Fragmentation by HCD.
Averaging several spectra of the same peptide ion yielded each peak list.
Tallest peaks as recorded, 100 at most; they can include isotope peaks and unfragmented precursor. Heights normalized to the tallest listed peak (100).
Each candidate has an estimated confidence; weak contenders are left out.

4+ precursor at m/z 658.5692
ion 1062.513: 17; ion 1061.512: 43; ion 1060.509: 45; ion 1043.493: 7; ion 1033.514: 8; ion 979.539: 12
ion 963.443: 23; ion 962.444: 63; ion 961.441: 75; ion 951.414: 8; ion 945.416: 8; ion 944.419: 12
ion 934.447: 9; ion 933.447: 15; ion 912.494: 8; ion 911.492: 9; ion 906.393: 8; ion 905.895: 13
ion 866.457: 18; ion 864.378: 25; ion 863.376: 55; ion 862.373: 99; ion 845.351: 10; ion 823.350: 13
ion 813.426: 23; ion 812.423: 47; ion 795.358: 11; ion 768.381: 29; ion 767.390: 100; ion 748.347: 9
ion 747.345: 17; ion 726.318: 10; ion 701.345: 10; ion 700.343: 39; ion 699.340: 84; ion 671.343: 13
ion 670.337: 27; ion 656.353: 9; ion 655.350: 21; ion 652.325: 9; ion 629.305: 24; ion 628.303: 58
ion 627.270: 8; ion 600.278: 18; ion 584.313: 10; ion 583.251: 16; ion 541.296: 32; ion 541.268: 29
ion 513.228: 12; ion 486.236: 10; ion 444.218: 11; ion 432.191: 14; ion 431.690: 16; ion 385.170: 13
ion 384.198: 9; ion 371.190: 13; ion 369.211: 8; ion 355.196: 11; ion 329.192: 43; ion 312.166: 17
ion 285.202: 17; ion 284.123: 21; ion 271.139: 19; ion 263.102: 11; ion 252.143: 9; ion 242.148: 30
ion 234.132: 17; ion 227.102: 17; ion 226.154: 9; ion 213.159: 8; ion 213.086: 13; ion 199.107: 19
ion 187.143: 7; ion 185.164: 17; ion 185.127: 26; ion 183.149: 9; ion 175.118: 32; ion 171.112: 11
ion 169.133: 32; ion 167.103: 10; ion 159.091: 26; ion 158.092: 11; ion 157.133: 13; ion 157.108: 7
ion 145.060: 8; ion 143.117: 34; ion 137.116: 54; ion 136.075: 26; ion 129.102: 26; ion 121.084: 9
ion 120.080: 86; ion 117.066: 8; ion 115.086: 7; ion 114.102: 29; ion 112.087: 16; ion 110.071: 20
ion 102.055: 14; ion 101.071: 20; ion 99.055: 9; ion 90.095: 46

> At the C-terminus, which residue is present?
Arginine [R].

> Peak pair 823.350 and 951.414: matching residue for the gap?
The separation is 128.064, consistent with glutamine (Q) at residue mass 128.059.

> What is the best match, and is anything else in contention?
GSSDR(+10.01)YFQSDNAADKLVPEGIEGR(+10.01) - 99%

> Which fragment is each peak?
185.127: y1; 242.148: y2; 371.190: y3; 541.296: y5; 670.337: y6; 767.390: y7; 384.198: y7^2; 866.457: y8; 979.539: y9; 145.060: b2; 513.228: b5; 823.350: b7; 951.414: b8; 652.325: y6-H2O; 117.066: a2; 795.358: a7; 284.123: internal PEG; 101.071: imm(Q); 102.055: imm(E); 120.080: imm(F); 136.075: imm(Y); 121.084: imm(F) M+1; 671.343: y6 M+1; 768.381: y7 M+1

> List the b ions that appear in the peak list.
b2, b5, b7 and b8.